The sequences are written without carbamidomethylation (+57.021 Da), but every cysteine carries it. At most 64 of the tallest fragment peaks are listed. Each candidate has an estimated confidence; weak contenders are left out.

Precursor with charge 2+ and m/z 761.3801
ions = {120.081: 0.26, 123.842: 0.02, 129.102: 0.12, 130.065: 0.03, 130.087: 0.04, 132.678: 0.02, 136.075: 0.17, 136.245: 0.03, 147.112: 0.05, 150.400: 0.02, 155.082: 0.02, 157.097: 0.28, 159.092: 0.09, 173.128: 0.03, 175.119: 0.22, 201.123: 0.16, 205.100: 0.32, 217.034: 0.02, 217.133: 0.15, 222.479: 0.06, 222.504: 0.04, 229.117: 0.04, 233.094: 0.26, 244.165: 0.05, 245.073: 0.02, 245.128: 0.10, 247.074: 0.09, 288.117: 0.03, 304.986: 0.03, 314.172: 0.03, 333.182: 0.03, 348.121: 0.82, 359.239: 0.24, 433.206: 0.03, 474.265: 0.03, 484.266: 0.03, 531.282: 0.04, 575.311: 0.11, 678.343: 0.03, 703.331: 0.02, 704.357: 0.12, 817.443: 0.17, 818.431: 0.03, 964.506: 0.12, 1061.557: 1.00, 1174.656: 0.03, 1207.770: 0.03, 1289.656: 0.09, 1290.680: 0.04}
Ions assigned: 120.081 = imm F, 175.119 = y1+, 201.123 = DL-CO internal, 205.100 = a2+, 217.133 = PF-CO internal, 229.117 = DL internal, 233.094 = b2+, 245.128 = PF internal, 247.074 = MD internal, 288.117 = TN[Deamidated]A internal, 348.121 = b3+, 359.239 = y3+, 474.265 = y4+, 531.282 = y9++, 575.311 = y5+, 703.331 = PFLETN[Deamidated] internal, 704.357 = y6+, 817.443 = y7+, 964.506 = y8+, 1061.557 = y9+, 1289.656 = y11+
Sequence: TMDLPFLETN[Deamidated]ALR, 0.99
Modified residues: deamidation on N10
Calculated monoisotopic mass: 1520.7545 Da
Mass error: -5.8 ppm
Share of listed intensity explained: 75%
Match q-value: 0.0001
Source protein: 1-phosphatidylinositol 4,5-bisphosphate phosphodiesterase gamma-1 (Plcg1, Q62077)
Residues: 227-239
Measured neutral mass: 1520.746 Da
Residues the ladder does not order: T1-M2, A11-L12

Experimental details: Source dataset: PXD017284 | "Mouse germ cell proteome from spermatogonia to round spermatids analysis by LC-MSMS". The sample was obtained from Mus musculus. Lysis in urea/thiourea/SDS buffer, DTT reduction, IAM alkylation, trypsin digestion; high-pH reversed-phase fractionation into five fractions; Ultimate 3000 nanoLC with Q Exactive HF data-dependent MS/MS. Peptides were produced with trypsin as the protease. The measurements used Q Exactive HF as the mass spectrometer and HCD for fragmentation.